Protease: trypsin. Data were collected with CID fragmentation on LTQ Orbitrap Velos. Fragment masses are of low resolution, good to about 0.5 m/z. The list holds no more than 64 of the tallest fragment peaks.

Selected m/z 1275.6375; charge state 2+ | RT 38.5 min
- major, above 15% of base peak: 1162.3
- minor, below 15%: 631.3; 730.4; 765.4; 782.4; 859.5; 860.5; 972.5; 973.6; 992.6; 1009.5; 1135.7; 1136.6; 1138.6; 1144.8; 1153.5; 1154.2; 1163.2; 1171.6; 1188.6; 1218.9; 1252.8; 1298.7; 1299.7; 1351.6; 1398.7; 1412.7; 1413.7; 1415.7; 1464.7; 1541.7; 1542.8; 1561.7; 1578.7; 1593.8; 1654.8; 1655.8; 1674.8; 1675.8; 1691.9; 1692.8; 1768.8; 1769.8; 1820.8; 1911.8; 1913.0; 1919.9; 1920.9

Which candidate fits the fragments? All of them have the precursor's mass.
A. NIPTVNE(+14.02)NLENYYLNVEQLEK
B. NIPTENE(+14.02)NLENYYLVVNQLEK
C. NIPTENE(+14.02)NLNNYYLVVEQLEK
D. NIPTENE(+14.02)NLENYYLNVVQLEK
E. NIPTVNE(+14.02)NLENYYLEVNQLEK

E
Count of matched b and y ions: 18 for A, 6 for B, 4 for C, 2 for D and 22 for E.

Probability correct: 85%
What each peak is: 1162.3 = y19^2, 1153.5 = y19-H2O^2 or y19-NH3^2, 1135.7 = y9, 1541.7 = y12, 859.5 = y7, 1412.7 = y11, 972.5 = y8, 1768.8 = y14, 631.3 = y5, 730.4 = y6, 1298.7 = y10, 1542.8 = y12 iso1, 1654.8 = y13, 1769.8 = y14 iso1, 1413.7 = y11 iso1, 1136.6 = y9 iso1, 1218.9 = y20^2, 1911.8 = y15, 1655.8 = y13 iso1, 1919.9 = b16, 973.6 = y8 iso1, 1415.7 = b12, 1913.0 = y15 iso1, 1398.7 = b12-NH3, 860.5 = y7 iso1, 1691.9 = b14, 1920.9 = b16 iso1, 765.4 = b7-NH3, 1299.7 = y10 iso1, 1138.6 = b10, 782.4 = b7, 1009.5 = b9, 1578.7 = b13, 1674.8 = b14-NH3, 1675.8 = b14-NH3 iso1, 1561.7 = b13-NH3